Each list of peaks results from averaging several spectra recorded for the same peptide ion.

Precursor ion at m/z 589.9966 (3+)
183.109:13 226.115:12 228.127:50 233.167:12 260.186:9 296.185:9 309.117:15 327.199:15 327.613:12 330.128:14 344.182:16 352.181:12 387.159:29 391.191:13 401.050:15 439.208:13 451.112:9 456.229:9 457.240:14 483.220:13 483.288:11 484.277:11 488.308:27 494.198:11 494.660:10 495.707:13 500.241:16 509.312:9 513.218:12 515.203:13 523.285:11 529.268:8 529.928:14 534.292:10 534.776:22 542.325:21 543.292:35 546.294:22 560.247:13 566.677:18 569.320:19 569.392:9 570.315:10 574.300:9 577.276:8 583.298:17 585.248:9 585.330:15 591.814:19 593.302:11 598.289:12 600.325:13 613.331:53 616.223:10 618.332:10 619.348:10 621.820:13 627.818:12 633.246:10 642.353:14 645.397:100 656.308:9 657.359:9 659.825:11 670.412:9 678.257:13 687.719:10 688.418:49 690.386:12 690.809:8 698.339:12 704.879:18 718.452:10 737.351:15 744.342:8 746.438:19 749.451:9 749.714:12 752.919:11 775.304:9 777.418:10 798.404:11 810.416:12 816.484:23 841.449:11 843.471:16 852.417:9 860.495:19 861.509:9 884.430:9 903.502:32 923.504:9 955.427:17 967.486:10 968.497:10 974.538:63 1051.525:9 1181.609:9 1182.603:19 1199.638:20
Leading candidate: LNLDIPQNNTFLLPR
Conf.: very high, 99%
Competing matches: none found
Formula: C80H130N22O23; Matched intensity: 29%; Bonds covered: 7 of 14; Protein: DNA-directed RNA polymerase subunit beta (rpoB, P16023); Taxon: Zea mays
Assigned peaks:
645.397 → y5
974.538 → y8
228.127 → b2
543.292 → y9-NH3++
1199.638 → y10
591.814 → y10-NH3++
569.320 → b5
1182.603 → y10-NH3
860.495 → y7
746.438 → y6
843.471 → y7-NH3
600.325 → y10++
439.208 → b4-NH3
570.315 → b5 M+1
777.418 → b7-NH3
456.229 → b4
1181.609 → y10-H2O
861.509 → y7 M+1

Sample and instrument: The analysed material came from Zea mays. For these spectra the fragmentation method was CID.